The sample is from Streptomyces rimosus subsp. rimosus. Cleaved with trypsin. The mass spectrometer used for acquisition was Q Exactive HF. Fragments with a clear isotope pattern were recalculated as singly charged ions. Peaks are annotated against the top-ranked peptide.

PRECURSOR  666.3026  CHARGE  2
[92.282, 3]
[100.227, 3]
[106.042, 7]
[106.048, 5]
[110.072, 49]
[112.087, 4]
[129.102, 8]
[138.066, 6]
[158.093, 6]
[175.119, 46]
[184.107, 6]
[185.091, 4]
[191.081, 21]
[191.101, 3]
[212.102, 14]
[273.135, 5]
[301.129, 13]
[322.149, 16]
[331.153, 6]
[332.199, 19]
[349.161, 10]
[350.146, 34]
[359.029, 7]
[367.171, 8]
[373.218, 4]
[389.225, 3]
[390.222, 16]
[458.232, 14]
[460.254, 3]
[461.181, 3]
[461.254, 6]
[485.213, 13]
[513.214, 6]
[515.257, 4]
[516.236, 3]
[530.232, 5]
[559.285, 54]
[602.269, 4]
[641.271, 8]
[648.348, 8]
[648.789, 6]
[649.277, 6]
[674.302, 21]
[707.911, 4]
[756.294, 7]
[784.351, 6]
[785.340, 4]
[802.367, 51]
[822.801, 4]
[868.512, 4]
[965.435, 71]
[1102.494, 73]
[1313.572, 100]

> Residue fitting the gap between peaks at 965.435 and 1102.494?
The gap equals 137.059 and corresponds to histidine (H), which has a residue mass of 137.059.

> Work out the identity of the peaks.
175.119 is y1 +R, 458.232 is y4 +PAD, 559.285 is y5 +T, 674.302 is y6 +D, 802.367 is y7 +Q, 965.435 is y8 +Y, 1102.494 is y9 +H, 602.269 is y10++ +T, 367.171 is b3 +QTH, 530.232 is b4 +Y, 158.093 is y1-NH3, 784.351 is y7-H2O, 785.340 is y7-NH3, 212.102 is b2-H2O, 349.161 is b3-H2O, 350.146 is b3-NH3, 513.214 is b4-NH3, 641.271 is b5-NH3, 756.294 is b6-NH3, 273.135 is internal-HY-CO, 301.129 is internal-HY, 110.072 is imm H, 112.087 is imm R-NH3

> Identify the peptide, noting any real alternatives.
QTHYQDTPADR
Posterior probability: 0.99